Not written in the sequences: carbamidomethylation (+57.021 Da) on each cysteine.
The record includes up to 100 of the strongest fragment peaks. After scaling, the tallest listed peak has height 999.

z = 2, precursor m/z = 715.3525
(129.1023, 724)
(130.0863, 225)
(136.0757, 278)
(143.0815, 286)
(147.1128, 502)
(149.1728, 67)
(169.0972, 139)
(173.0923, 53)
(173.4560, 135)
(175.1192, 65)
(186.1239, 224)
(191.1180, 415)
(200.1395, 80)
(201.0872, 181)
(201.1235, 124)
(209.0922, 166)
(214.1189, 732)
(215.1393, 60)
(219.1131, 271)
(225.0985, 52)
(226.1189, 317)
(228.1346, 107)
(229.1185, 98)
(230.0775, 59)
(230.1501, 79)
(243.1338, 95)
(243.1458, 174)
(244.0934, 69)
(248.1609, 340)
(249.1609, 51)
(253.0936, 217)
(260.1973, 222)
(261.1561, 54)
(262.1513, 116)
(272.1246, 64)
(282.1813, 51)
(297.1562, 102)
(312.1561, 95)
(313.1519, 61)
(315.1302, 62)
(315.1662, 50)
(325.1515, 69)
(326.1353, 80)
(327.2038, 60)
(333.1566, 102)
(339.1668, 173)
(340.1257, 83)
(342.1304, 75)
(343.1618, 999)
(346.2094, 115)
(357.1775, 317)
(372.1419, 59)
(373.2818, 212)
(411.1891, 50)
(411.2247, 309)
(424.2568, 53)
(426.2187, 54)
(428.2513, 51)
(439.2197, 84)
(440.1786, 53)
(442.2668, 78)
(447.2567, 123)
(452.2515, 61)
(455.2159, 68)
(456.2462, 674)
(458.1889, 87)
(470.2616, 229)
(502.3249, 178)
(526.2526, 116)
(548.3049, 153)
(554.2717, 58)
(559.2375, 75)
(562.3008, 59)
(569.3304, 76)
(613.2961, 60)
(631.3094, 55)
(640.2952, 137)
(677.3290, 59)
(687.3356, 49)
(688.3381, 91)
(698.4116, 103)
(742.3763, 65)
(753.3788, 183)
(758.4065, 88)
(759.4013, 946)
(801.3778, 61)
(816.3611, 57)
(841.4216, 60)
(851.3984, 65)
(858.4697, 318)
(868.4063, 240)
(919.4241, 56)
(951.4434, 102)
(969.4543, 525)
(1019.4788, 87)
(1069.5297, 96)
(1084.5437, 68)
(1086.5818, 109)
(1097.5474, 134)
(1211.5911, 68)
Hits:
1. FANKTDLNDYTK | 98%
Mods: none
Elemental formula: C63H96N16O22
Mass error: +1.4 ppm
Matched intensity: 32%
Bonds covered: 10 of 11
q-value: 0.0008
Taxon: Fusobacterium nucleatum
Observed mass: 1428.690 Da
Order not shown by the fragments: F1-A2
Fragment matches:
129.1023: y1-18
130.0863: y1-17
136.0757: immonium Y
147.1128: y1
191.1180: a2
219.1131: b2
230.1501: y2-18
248.1609: y2
333.1566: b3
339.1668: b6(2+)
411.2247: y3
458.1889: internal DLND
526.2526: y4
562.3008: b5
640.2952: y5
677.3290: b6
753.3788: y6
868.4063: y7
951.4434: y8-18
969.4543: y8
1019.4788: b9
1097.5474: y9
1211.5911: y10
Probably mixed in: AAAENIVPNTTGAAK (2+, m/z 714.38): b2 143.0815, b3 214.1189, b4 343.1618, y4 346.2094, y5 447.2567, y6 548.3049, y8 759.4013, y9 858.4697

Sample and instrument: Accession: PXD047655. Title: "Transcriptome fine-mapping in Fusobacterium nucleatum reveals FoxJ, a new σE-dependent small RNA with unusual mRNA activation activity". The sample analysed here came from Fusobacterium nucleatum subsp. nucleatum ATCC 23726. Conditions of this sample: strain: ATCC 23726; material: cells; genome: NZ_CP028109.1. The sample was digested using trypsin. The mass spectrometer used was Orbitrap Fusion, with HCD as the fragmentation method.